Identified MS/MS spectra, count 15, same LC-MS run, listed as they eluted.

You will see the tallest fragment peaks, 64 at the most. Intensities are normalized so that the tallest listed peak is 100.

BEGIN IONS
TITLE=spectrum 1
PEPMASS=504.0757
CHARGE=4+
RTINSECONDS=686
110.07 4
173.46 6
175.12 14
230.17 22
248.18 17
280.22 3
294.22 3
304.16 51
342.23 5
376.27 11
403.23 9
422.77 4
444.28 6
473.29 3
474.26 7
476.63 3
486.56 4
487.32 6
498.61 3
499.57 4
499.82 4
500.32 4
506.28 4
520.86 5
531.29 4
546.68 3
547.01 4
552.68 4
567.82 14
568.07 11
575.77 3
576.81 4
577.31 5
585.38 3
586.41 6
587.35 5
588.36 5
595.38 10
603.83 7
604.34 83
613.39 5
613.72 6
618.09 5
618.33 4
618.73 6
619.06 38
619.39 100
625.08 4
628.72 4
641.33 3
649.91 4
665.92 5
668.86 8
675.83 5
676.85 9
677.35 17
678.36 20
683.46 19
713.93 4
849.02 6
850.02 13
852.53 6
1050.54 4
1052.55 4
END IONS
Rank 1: [TMT6plex]-K[TMT6plex]QEEK[TMT6plex]PPIK[TMT6plex], probability 90%
Labelled peaks:
| m/z | ion |
|---|---|
| 376.27 | y1 |
| 586.41 | y3 |
| 683.46 | y4 |
| 342.23 | y4^2+ |
| 520.86 | y5^2+ |
| 585.38 | y6^2+ |
| 649.91 | y7^2+ |
| 713.93 | y8^2+ |
| 294.22 | b1^2+ |
| 422.77 | b3^2+ |
| 665.92 | b5^2+ |
| 444.28 | b5^3+ |
| 476.63 | b6^3+ |
| 546.68 | b8^3+ |
| 499.57 | precursor-H2O^4+ |
| 499.82 | precursor-NH3^4+ |
| 230.17 | whole tag |
| 547.01 | b8^3+ isotope |

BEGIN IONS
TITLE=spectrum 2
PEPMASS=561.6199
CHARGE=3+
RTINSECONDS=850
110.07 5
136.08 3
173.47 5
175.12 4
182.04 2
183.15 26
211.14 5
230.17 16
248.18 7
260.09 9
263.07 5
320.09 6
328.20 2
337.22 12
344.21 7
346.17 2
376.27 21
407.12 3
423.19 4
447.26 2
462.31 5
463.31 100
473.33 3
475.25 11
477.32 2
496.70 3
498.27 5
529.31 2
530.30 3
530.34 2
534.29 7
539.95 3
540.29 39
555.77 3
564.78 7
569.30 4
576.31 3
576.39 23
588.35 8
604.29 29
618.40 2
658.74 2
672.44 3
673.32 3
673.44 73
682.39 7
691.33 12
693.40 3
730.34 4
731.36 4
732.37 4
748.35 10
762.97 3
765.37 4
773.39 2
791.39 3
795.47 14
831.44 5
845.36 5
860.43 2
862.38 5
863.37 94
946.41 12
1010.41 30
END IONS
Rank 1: [TMT6plex]-NMESGDM[Oxidation]PISK[TMT6plex], probability 99%
Labelled peaks:
| m/z | ion |
|---|---|
| 376.27 | y1 |
| 463.31 | y2 |
| 576.39 | y3 |
| 673.44 | y4 |
| 337.22 | y4^2+ |
| 540.29 | y8^2+ |
| 344.21 | b1 |
| 475.25 | b2 |
| 604.29 | b3 |
| 691.33 | b4 |
| 748.35 | b5 |
| 863.37 | b6 |
| 1010.41 | b7 |
| 673.32 | b4-H2O |
| 730.34 | b5-H2O |
| 845.36 | b6-H2O |
| 946.41 | b7-CH4SO |
| 447.26 | a2 |
| 576.31 | a3 |
| 183.15 | int(PI-CO) |
| 211.14 | int(PI) |
| 260.09 | int(SGD) |
| 263.07 | int(DM[Oxidation]) |
| 320.09 | int(GDM[Oxidation]) |
| 407.12 | int(SGDM[Oxidation]) |
| 230.17 | whole tag |

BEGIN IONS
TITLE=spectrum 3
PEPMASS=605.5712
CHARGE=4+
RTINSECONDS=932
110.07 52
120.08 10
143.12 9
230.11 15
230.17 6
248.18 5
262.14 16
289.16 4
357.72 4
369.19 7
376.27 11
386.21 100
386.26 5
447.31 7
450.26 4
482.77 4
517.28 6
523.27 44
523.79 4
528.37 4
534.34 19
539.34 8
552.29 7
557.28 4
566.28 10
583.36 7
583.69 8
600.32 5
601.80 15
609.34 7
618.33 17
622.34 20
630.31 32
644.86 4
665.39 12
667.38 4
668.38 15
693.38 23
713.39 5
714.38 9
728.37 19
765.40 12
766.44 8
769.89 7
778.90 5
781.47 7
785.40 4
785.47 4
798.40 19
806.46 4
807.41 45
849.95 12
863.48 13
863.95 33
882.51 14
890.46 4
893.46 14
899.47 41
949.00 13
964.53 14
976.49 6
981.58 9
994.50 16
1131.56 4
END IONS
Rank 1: [TMT6plex]-ESATFQTHAGPVTGLAVHPGGR, probability 99%
Labelled peaks:
| m/z | ion |
|---|---|
| 289.16 | y3 |
| 386.21 | y4 |
| 523.27 | y5 |
| 262.14 | y5^2+ |
| 622.34 | y6 |
| 693.38 | y7 |
| 806.46 | y8 |
| 863.48 | y9 |
| 964.53 | y10 |
| 482.77 | y10^2+ |
| 609.34 | y13^2+ |
| 644.86 | y14^2+ |
| 713.39 | y15^2+ |
| 517.28 | b3 |
| 618.33 | b4 |
| 765.40 | b5 |
| 893.46 | b6 |
| 994.50 | b7 |
| 1131.56 | b8 |
| 566.28 | b8^2+ |
| 601.80 | b9^2+ |
| 630.31 | b10^2+ |
| 728.37 | b12^2+ |
| 778.90 | b13^2+ |
| 807.41 | b14^2+ |
| 863.95 | b15^2+ |
| 899.47 | b16^2+ |
| 949.00 | b17^2+ |
| 369.19 | y4-NH3 |
| 523.79 | y11-NH3^2+ |
| 600.32 | b4-H2O |
| 976.49 | b7-H2O |
| 557.28 | b8-H2O^2+ |
| 769.89 | b13-H2O^2+ |
| 798.40 | b14-H2O^2+ |
| 890.46 | b16-H2O^2+ |
| 230.11 | int(QT) |
| 110.07 | imm. H |
| 120.08 | imm. F |
| 230.17 | whole tag |

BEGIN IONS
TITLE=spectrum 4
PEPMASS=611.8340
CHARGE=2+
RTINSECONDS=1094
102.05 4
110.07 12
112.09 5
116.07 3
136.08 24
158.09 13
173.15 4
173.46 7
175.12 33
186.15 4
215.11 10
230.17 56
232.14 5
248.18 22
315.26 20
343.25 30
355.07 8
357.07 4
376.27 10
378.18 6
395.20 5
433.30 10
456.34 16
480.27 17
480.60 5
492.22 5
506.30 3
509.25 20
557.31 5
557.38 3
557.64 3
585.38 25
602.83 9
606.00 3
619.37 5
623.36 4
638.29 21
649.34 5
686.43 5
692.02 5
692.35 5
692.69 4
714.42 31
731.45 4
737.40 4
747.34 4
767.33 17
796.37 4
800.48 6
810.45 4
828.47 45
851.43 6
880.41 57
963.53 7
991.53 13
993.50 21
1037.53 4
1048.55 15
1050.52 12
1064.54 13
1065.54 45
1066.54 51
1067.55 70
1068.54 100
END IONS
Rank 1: [TMT6plex]-ILEENYGR, probability 99%
Labelled peaks:
| m/z | ion |
|---|---|
| 175.12 | y1 |
| 232.14 | y2 |
| 395.20 | y3 |
| 509.25 | y4 |
| 638.29 | y5 |
| 767.33 | y6 |
| 880.41 | y7 |
| 343.25 | b1 |
| 456.34 | b2 |
| 585.38 | b3 |
| 714.42 | b4 |
| 828.47 | b5 |
| 991.53 | b6 |
| 1048.55 | b7 |
| 158.09 | y1-NH3 |
| 215.11 | y2-NH3 |
| 378.18 | y3-NH3 |
| 492.22 | y4-NH3 |
| 810.45 | b5-H2O |
| 315.26 | a1 |
| 557.38 | a3 |
| 686.43 | a4 |
| 963.53 | a6 |
| 602.83 | precursor-H2O^2+ |
| 102.05 | imm. E |
| 112.09 | imm. R-NH3 |
| 136.08 | imm. Y |
| 230.17 | whole tag |

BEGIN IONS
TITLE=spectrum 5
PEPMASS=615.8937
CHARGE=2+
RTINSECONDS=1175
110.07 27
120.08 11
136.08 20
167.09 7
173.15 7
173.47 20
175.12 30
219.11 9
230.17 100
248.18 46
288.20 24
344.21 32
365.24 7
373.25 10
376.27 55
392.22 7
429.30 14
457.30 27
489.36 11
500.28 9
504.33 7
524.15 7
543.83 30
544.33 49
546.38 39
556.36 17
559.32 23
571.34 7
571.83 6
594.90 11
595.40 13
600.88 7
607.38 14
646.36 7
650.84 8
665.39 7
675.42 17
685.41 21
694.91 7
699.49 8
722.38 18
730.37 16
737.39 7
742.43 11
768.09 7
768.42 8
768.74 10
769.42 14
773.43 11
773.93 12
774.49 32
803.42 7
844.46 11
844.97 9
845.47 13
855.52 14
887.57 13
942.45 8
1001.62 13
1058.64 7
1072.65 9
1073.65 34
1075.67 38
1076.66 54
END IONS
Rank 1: [TMT6plex]-NIVEGIK[TMT6plex], probability 99%
Labelled peaks:
| m/z | ion |
|---|---|
| 376.27 | y1 |
| 489.36 | y2 |
| 546.38 | y3 |
| 675.42 | y4 |
| 774.49 | y5 |
| 887.57 | y6 |
| 344.21 | b1 |
| 457.30 | b2 |
| 556.36 | b3 |
| 685.41 | b4 |
| 742.43 | b5 |
| 855.52 | b6 |
| 429.30 | a2 |
| 607.38 | precursor-NH3^2+ |
| 230.17 | whole tag |

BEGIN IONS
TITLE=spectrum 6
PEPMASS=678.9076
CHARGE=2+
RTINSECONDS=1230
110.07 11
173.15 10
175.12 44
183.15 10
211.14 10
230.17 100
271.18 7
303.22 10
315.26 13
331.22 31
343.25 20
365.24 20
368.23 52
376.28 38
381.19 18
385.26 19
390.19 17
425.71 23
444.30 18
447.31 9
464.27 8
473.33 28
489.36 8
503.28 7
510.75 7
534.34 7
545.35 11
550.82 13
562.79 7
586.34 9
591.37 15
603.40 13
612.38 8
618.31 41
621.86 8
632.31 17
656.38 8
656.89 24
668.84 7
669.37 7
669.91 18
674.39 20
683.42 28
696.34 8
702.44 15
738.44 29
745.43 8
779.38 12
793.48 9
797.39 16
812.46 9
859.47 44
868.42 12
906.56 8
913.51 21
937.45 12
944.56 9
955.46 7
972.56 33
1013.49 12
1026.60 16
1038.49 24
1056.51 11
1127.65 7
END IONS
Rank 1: [TMT6plex]-TLTEAGGIPLR, probability 99%
Labelled peaks:
| m/z | ion |
|---|---|
| 175.12 | y1 |
| 385.26 | y3 |
| 612.38 | y6 |
| 683.42 | y7 |
| 812.46 | y8 |
| 913.51 | y9 |
| 1026.60 | y10 |
| 331.22 | b1 |
| 444.30 | b2 |
| 545.35 | b3 |
| 674.39 | b4 |
| 745.43 | b5 |
| 859.47 | b7 |
| 972.56 | b8 |
| 271.18 | y2-NH3 |
| 368.23 | y3-NH3 |
| 656.38 | b4-H2O |
| 303.22 | a1 |
| 944.56 | a8 |
| 669.91 | precursor-H2O^2+ |
| 230.17 | whole tag |
Looks chimeric with: [TMT6plex]-LC[Carbamidomethyl]DFGSAK[TMT6plex] (2+, m/z 678.37): y1 376.28, y2 447.31, b2 503.28, y3 534.34, y4 591.37, b3 618.31, y5 738.44, y7 1013.49

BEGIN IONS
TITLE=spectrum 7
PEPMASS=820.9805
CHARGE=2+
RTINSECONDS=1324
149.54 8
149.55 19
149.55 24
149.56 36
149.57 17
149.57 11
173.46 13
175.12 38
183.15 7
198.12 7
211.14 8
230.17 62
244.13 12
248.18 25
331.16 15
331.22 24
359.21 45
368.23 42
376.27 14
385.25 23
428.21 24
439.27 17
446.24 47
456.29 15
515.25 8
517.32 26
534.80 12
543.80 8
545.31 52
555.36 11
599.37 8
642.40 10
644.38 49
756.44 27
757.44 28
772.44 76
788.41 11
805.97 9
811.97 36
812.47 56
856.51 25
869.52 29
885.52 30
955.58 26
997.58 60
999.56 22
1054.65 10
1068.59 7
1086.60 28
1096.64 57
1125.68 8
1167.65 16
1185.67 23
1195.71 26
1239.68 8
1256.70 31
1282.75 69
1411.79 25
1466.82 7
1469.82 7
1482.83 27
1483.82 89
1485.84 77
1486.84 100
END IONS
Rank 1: [TMT6plex]-ESVVQINSVAPLR, probability 99%
Labelled peaks:
| m/z | ion |
|---|---|
| 175.12 | y1 |
| 385.25 | y3 |
| 456.29 | y4 |
| 555.36 | y5 |
| 642.40 | y6 |
| 756.44 | y7 |
| 869.52 | y8 |
| 997.58 | y9 |
| 1096.64 | y10 |
| 1195.71 | y11 |
| 1282.75 | y12 |
| 359.21 | b1 |
| 446.24 | b2 |
| 545.31 | b3 |
| 644.38 | b4 |
| 772.44 | b5 |
| 885.52 | b6 |
| 999.56 | b7 |
| 1086.60 | b8 |
| 1185.67 | b9 |
| 1256.70 | b10 |
| 368.23 | y3-NH3 |
| 439.27 | y4-NH3 |
| 1068.59 | b8-H2O |
| 1167.65 | b9-H2O |
| 1239.68 | b10-NH3 |
| 331.22 | a1 |
| 517.32 | a3 |
| 811.97 | precursor-H2O^2+ |
| 812.47 | precursor-NH3^2+ |
| 183.15 | int(PL-CO) |
| 211.14 | int(PL) |
| 230.17 | whole tag |

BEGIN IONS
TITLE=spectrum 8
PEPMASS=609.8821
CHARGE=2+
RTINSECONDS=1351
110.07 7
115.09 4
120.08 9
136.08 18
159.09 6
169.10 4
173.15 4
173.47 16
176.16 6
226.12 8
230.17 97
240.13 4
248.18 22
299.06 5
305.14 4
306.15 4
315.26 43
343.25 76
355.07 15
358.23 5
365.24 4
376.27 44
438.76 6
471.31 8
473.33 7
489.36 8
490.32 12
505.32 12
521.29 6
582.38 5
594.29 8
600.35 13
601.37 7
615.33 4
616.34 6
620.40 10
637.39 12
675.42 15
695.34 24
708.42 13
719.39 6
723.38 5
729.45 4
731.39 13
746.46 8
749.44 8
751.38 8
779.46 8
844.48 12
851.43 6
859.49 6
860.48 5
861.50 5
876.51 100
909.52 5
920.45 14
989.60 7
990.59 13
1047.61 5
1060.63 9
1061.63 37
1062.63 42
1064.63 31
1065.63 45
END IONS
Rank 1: [TMT6plex]-LPAAFNK[TMT6plex], probability 99%
Labelled peaks:
| m/z | ion |
|---|---|
| 376.27 | y1 |
| 490.32 | y2 |
| 637.39 | y3 |
| 708.42 | y4 |
| 779.46 | y5 |
| 876.51 | y6 |
| 438.76 | y6^2+ |
| 343.25 | b1 |
| 582.38 | b4 |
| 729.45 | b5 |
| 859.49 | y6-NH3 |
| 315.26 | a1 |
| 601.37 | precursor-NH3^2+ |
| 240.13 | int(PAA) |
| 120.08 | imm. F |
| 230.17 | whole tag |

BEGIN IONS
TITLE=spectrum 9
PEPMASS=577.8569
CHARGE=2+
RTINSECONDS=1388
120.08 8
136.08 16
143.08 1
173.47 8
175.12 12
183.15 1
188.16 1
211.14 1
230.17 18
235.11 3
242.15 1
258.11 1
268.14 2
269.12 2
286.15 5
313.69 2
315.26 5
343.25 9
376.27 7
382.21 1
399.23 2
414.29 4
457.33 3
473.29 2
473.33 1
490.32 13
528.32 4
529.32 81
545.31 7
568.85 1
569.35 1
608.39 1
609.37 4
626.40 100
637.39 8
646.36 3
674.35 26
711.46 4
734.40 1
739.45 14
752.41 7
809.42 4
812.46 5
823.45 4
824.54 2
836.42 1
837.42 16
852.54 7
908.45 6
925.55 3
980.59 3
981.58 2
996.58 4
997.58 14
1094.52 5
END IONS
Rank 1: [TMT6plex]-LADPLLQR, probability 99%
Labelled peaks:
| m/z | ion |
|---|---|
| 175.12 | y1 |
| 626.40 | y5 |
| 812.46 | y7 |
| 343.25 | b1 |
| 414.29 | b2 |
| 529.32 | b3 |
| 739.45 | b5 |
| 852.54 | b6 |
| 980.59 | b7 |
| 286.15 | y2-NH3 |
| 399.23 | y3-NH3 |
| 609.37 | y5-NH3 |
| 315.26 | a1 |
| 711.46 | a5 |
| 824.54 | a6 |
| 568.85 | precursor-H2O^2+ |
| 569.35 | precursor-NH3^2+ |
| 183.15 | int(PL-CO) |
| 211.14 | int(PL) |
| 242.15 | int(LQ) |
| 230.17 | whole tag |
Looks chimeric with: [TMT6plex]-ISDEYAADFNK[TMT6plex] (3+, m/z 577.64): y1 376.27, y2 490.32, b3 545.31, y3 637.39, b4 674.35, y4 752.41, y5 823.45, b5 837.42, b6 908.45, b8 1094.52

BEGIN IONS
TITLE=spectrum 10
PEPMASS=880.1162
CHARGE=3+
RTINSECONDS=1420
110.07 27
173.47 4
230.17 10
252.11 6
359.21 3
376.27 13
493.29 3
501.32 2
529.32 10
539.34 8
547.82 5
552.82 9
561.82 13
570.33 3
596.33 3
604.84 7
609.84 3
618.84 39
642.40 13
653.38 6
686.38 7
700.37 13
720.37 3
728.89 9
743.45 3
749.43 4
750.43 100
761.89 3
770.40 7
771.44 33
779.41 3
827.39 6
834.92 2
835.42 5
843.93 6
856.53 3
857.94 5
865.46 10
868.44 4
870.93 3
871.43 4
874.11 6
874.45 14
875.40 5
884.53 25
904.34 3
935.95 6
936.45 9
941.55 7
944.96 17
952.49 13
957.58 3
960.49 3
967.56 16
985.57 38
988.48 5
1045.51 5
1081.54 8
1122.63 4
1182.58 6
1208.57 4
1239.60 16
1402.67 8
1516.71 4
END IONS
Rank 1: [TMT6plex]-EGLIELTHNYGTESDPNYK[TMT6plex], probability 99%
Labelled peaks:
| m/z | ion |
|---|---|
| 376.27 | y1 |
| 539.34 | y2 |
| 653.38 | y3 |
| 750.43 | y4 |
| 865.46 | y5 |
| 952.49 | y6 |
| 1081.54 | y7 |
| 1182.58 | y8 |
| 1239.60 | y9 |
| 1402.67 | y10 |
| 1516.71 | y11 |
| 827.39 | y12^2+ |
| 359.21 | b1 |
| 529.32 | b3 |
| 642.40 | b4 |
| 771.44 | b5 |
| 884.53 | b6 |
| 985.57 | b7 |
| 1122.63 | b8 |
| 561.82 | b8^2+ |
| 618.84 | b9^2+ |
| 700.37 | b10^2+ |
| 728.89 | b11^2+ |
| 779.41 | b12^2+ |
| 843.93 | b13^2+ |
| 944.96 | b15^2+ |
| 967.56 | b7-H2O |
| 552.82 | b8-H2O^2+ |
| 609.84 | b9-H2O^2+ |
| 720.37 | b11-NH3^2+ |
| 770.40 | b12-H2O^2+ |
| 834.92 | b13-H2O^2+ |
| 835.42 | b13-NH3^2+ |
| 935.95 | b15-H2O^2+ |
| 936.45 | b15-NH3^2+ |
| 501.32 | a3 |
| 743.45 | a5 |
| 856.53 | a6 |
| 957.58 | a7 |
| 874.11 | precursor-H2O^3+ |
| 874.45 | precursor-NH3^3+ |
| 252.11 | int(HN) |
| 110.07 | imm. H |
| 230.17 | whole tag |

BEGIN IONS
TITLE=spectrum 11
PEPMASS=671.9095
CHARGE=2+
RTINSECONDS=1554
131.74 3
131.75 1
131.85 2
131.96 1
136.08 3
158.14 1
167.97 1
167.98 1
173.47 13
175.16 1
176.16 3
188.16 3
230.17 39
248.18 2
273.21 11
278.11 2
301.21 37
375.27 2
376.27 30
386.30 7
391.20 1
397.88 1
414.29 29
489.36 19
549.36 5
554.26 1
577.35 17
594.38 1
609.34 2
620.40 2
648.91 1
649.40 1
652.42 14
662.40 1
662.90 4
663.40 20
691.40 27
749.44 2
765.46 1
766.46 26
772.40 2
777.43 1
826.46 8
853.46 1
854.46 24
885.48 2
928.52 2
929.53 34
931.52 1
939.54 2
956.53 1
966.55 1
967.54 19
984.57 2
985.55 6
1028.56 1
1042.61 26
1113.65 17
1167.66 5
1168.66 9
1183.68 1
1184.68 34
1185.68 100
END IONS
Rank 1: [TMT6plex]-ALYNYLK[TMT6plex], probability 99%
Labelled peaks:
| m/z | ion |
|---|---|
| 376.27 | y1 |
| 489.36 | y2 |
| 652.42 | y3 |
| 766.46 | y4 |
| 929.53 | y5 |
| 1042.61 | y6 |
| 301.21 | b1 |
| 414.29 | b2 |
| 577.35 | b3 |
| 691.40 | b4 |
| 854.46 | b5 |
| 967.54 | b6 |
| 749.44 | y4-NH3 |
| 273.21 | a1 |
| 386.30 | a2 |
| 549.36 | a3 |
| 826.46 | a5 |
| 939.54 | a6 |
| 662.90 | precursor-H2O^2+ |
| 663.40 | precursor-NH3^2+ |
| 278.11 | int(YN) |
| 391.20 | int(LYN) |
| 554.26 | int(LYNY) |
| 136.08 | imm. Y |
| 230.17 | whole tag |

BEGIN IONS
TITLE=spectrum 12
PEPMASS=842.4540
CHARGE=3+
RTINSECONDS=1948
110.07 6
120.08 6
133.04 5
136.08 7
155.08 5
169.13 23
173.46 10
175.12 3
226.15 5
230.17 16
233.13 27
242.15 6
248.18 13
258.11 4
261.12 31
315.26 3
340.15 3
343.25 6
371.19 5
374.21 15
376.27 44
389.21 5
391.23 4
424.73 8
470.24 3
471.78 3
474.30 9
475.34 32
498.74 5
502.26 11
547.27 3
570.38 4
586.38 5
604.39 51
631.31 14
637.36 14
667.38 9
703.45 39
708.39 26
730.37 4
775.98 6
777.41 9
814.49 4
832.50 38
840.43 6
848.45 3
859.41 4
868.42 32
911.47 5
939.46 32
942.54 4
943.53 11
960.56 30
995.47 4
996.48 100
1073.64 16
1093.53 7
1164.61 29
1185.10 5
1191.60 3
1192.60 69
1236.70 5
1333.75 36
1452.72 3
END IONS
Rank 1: [TMT6plex]-IMYAC[Carbamidomethyl]AGPVPYLQEVEVK[TMT6plex], probability 99%
Labelled peaks:
| m/z | ion |
|---|---|
| 376.27 | y1 |
| 475.34 | y2 |
| 604.39 | y3 |
| 703.45 | y4 |
| 832.50 | y5 |
| 960.56 | y6 |
| 1073.64 | y7 |
| 1236.70 | y8 |
| 1333.75 | y9 |
| 667.38 | y9^2+ |
| 343.25 | b1 |
| 474.30 | b2 |
| 637.36 | b3 |
| 708.39 | b4 |
| 868.42 | b5 |
| 939.46 | b6 |
| 996.48 | b7 |
| 1093.53 | b8 |
| 1192.60 | b9 |
| 1452.72 | b11 |
| 586.38 | y3-H2O |
| 814.49 | y5-H2O |
| 942.54 | y6-H2O |
| 943.53 | y6-NH3 |
| 471.78 | y6-H2O^2+ |
| 315.26 | a1 |
| 840.43 | a5 |
| 911.47 | a6 |
| 1164.61 | a9 |
| 155.08 | int(GP) |
| 233.13 | int(PY-CO) |
| 242.15 | int(LQ) |
| 258.11 | int(QE) |
| 261.12 | int(PY) |
| 371.19 | int(LQE) |
| 374.21 | int(PYL) |
| 502.26 | int(PYLQ) |
| 631.31 | int(PYLQE) |
| 730.37 | int(PYLQEV) |
| 133.04 | imm. C(cam) |
| 136.08 | imm. Y |
| 230.17 | whole tag |

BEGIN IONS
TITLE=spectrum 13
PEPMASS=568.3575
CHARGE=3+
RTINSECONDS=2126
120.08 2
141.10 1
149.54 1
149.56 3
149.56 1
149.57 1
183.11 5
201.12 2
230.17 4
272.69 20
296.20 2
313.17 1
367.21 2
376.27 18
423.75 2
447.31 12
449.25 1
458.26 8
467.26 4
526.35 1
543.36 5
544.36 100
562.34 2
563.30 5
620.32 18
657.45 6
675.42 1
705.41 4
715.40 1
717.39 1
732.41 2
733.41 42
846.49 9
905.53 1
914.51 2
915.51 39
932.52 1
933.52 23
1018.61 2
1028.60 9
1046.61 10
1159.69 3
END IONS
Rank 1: [TMT6plex]-AFDGLLSLIPAK[TMT6plex], probability 90%
Labelled peaks:
| m/z | ion |
|---|---|
| 376.27 | y1 |
| 447.31 | y2 |
| 544.36 | y3 |
| 272.69 | y3^2+ |
| 657.45 | y4 |
| 563.30 | b3 |
| 620.32 | b4 |
| 733.41 | b5 |
| 846.49 | b6 |
| 933.52 | b7 |
| 1046.61 | b8 |
| 1159.69 | b9 |
| 526.35 | y3-H2O |
| 715.40 | b5-H2O |
| 915.51 | b7-H2O |
| 1028.60 | b8-H2O |
| 705.41 | a5 |
| 905.53 | a7 |
| 1018.61 | a8 |
| 183.11 | int(LS-H2O) |
| 201.12 | int(LS) |
| 120.08 | imm. F |
| 230.17 | whole tag |

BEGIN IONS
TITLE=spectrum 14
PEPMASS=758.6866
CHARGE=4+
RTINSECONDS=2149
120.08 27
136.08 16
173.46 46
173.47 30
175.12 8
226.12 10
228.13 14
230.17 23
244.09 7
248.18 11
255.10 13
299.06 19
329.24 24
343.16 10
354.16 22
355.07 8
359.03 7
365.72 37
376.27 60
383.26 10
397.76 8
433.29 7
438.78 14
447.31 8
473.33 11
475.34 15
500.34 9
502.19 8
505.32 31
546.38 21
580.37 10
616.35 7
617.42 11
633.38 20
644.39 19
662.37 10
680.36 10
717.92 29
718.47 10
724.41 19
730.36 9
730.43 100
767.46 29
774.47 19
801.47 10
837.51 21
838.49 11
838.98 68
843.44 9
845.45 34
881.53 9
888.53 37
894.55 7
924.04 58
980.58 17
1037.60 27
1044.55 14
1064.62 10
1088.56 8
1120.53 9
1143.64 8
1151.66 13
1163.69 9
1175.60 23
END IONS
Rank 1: [TMT6plex]-VPFLDK[TMT6plex]EFLEVALNIDPQEK[TMT6plex], probability 99%
Labelled peaks:
| m/z | ion |
|---|---|
| 376.27 | y1 |
| 505.32 | y2 |
| 633.38 | y3 |
| 730.43 | y4 |
| 365.72 | y4^2+ |
| 845.45 | y5 |
| 329.24 | b1 |
| 801.47 | b5 |
| 644.39 | b7^2+ |
| 717.92 | b8^2+ |
| 774.47 | b9^2+ |
| 838.98 | b10^2+ |
| 888.53 | b11^2+ |
| 924.04 | b12^2+ |
| 980.58 | b13^2+ |
| 1037.60 | b14^2+ |
| 1151.66 | b16^2+ |
| 616.35 | y3-NH3 |
| 226.12 | int(PQ) |
| 228.13 | int(LN) |
| 343.16 | int(NID) |
| 120.08 | imm. F |
| 230.17 | whole tag |

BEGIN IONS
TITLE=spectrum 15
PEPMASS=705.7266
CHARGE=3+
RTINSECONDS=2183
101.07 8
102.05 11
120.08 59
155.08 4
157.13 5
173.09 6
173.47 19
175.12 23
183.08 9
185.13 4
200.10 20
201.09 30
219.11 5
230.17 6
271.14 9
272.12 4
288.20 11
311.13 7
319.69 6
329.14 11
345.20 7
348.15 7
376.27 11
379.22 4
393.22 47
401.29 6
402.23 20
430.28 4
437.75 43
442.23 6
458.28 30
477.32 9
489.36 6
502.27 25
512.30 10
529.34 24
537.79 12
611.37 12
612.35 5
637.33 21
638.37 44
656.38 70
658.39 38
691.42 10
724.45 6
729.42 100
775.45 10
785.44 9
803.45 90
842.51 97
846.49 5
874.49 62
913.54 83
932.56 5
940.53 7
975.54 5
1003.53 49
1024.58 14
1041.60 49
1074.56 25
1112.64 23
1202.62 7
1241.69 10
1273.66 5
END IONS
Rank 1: [TMT6plex]-DLPTFAEAQAIAEQIIR, probability 99%
Labelled peaks:
| m/z | ion |
|---|---|
| 175.12 | y1 |
| 288.20 | y2 |
| 401.29 | y3 |
| 529.34 | y4 |
| 658.39 | y5 |
| 729.42 | y6 |
| 842.51 | y7 |
| 913.54 | y8 |
| 1041.60 | y9 |
| 1112.64 | y10 |
| 1241.69 | y11 |
| 345.20 | b1 |
| 458.28 | b2 |
| 656.38 | b4 |
| 803.45 | b5 |
| 874.49 | b6 |
| 1003.53 | b7 |
| 1074.56 | b8 |
| 1202.62 | b9 |
| 1273.66 | b10 |
| 1024.58 | y9-NH3 |
| 512.30 | y9-H2O^2+ |
| 638.37 | b4-H2O |
| 785.44 | b5-H2O |
| 430.28 | a2 |
| 775.45 | a5 |
| 846.49 | a6 |
| 975.54 | a7 |
| 157.13 | int(AI-CO) |
| 173.09 | int(AE-CO) |
| 183.08 | int(AE-H2O) |
| 185.13 | int(AI) |
| 200.10 | int(AQ) |
| 201.09 | int(AE) |
| 219.11 | int(FA) |
| 271.14 | int(AQA) |
| 272.12 | int(AEA) |
| 311.13 | int(EAQ-H2O) |
| 329.14 | int(EAQ) |
| 348.15 | int(FAE) |
| 442.23 | int(IAEQ) |
| 101.07 | imm. Q |
| 102.05 | imm. E |
| 120.08 | imm. F |
| 230.17 | whole tag |

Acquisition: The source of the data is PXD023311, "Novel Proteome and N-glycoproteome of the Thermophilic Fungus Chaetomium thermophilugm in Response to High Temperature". The specimen is from Thermochaetoides thermophila. Conditions of this sample: strain: CGMCC 3.17990; material: mycelium; medium: CCM medium; time: 3 days growth; temperature: 30, 50 and 55 °C mixed in one TMT set; fraction: 10. For digestion, trypsin was used. Data were collected with HCD fragmentation on Q Exactive Plus.